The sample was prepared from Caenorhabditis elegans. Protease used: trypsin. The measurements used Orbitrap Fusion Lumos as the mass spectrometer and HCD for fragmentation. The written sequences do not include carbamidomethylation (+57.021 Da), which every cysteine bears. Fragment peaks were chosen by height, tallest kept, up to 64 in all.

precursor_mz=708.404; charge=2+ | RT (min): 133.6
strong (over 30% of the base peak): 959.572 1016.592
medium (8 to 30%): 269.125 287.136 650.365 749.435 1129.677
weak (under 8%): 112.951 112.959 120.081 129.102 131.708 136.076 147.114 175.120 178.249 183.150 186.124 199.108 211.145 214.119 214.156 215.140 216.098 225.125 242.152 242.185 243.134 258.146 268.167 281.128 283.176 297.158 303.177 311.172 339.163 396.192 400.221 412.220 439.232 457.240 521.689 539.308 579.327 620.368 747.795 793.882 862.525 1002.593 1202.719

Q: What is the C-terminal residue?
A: Arginine, R.

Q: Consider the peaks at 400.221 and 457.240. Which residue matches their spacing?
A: With a residue mass of 57.021, glycine (G) matches the gap of 57.019.

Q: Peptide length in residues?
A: The peptide is 14 residues long.

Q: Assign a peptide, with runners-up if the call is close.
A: ASQLGPLVAYLGAR
Assignment confidence: very strong

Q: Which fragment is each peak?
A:
136.076,immonium Y
175.120,y1
183.150,PL-CO internal
211.145,PL internal
214.156,QL-CO internal
216.098,SQ internal
242.152,QL internal
268.167,LGP internal
269.125,b3-H2O
287.136,b3
303.177,y3
400.221,b4
439.232,b5-H2O
457.240,b5
579.327,y5
650.365,y6
749.435,y7
862.525,y8
959.572,y9
1016.592,y10
1129.677,y11

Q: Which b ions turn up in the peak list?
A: b3, b4 and b5.